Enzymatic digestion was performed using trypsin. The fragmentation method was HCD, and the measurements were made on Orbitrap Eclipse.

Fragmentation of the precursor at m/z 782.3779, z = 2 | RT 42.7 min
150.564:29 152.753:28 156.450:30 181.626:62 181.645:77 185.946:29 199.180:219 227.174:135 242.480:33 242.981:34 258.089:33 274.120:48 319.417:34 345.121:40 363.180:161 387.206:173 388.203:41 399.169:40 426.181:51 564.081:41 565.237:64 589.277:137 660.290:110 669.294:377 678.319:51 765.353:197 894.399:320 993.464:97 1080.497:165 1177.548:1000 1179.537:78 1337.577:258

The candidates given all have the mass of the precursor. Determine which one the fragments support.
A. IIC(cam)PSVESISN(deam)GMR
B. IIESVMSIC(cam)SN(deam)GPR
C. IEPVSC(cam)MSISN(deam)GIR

Option A.

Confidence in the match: very strong, 98%
Peak assignments:
1177.548,y11
669.294,y12^2
894.399,y8
1337.577,y12
199.180,a2
765.353,y7
387.206,b3
1080.497,y10
363.180,y3
589.277,y11^2
227.174,b2
660.290,y12-H2O^2
993.464,y9
565.237,y5
678.319,y6
274.120,internal-IC(cam)
345.121,internal-C(cam)PS
258.089,internal-C(cam)P